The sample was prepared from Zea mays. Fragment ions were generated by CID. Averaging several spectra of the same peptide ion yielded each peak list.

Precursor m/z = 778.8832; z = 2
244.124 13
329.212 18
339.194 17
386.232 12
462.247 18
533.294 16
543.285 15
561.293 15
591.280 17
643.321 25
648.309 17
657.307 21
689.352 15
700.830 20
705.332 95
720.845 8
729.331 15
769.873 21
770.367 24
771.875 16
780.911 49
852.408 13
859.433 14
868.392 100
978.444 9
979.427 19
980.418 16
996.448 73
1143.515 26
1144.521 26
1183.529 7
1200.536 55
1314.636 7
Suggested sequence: VGSLGFQYGGESEVK
Conf.: confident
PTMs: none
Backbone bonds with an ion: 11 of 14
Residues the ladder does not order: S12-K15
What each peak is: b3 (244.124), b4-H2O (339.194), y4 (462.247), a6 (533.294), b6-H2O (543.285), b6 (561.293), y5 (591.280), y6 (648.309), y12++ (657.307), b7 (689.352), y13++ (700.830), y7 (705.332), y14++ (729.331), p-H2O++ (769.873), p-NH3++ (770.367), b8 (852.408), y8 (868.392), y9-H2O (978.444), y9-NH3 (979.427), y9-NH3 M+1 (980.418), y9 (996.448), y10 (1143.515), y10 M+1 (1144.521), y11 (1200.536)